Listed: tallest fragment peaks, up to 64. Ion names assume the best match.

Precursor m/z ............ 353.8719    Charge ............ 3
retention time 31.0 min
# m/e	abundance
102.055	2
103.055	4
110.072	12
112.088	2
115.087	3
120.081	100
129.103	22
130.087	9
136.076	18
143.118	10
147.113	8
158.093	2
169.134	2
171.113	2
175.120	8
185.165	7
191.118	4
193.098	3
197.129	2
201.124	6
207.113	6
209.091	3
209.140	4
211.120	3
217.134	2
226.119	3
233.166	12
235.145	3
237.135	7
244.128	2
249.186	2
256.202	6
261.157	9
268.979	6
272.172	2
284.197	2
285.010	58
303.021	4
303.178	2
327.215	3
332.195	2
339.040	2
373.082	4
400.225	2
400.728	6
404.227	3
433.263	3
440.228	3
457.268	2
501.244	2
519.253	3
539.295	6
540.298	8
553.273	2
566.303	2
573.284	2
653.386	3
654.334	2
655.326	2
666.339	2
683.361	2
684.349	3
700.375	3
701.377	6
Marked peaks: Imm-R-NH3 (112.088); Imm-F (120.081); y1-H2O (129.103); y1-NH3 (130.087); y1 (147.113); a2 (233.166); y2-NH3 (244.128); b2 (261.157); int. LVA (284.197); int. VAR (327.215); b7(2+) (400.225); int. ARPD (440.228); y6 (700.375)
Sequence: FLVARPDNK
Chance of being right: 0.55
Measured neutral mass: 1058.594 Da

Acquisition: Digested with trypsin. Data were collected with HCD fragmentation on Q Exactive.